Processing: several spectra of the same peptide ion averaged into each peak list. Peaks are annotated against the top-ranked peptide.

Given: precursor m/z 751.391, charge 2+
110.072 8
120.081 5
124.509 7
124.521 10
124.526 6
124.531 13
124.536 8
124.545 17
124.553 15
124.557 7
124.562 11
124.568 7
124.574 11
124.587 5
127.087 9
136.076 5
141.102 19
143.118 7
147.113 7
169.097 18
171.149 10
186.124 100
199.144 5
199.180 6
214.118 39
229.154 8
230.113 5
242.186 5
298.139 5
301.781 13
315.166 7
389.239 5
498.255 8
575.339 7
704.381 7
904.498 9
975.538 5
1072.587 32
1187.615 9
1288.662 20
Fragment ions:
147.11 y1
389.24 y3
575.34 y5
704.38 y6
904.50 y8
975.54 y9
1072.59 y10
1187.62 y11
1288.66 y12
214.12 b2
315.17 b3
298.14 b3-NH3
186.12 a2
141.10 internal PA-CO
169.10 internal PA
498.26 internal PASIE
Likeliest peptide: NVTDPASIESVLEK, probability 0.99
Explained intensity: 60%; Bond coverage: 9 of 13; Source protein: 3-oxoacyl-[acyl-carrier-protein] reductase FabG (fabG, P0AEK2); Residues: 59-72; Residues whose order the peaks leave open: N1-V2, S7-I8, S10-V11, L12-E13

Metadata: Taxonomy: Escherichia coli. Peptide fragmentation: HCD.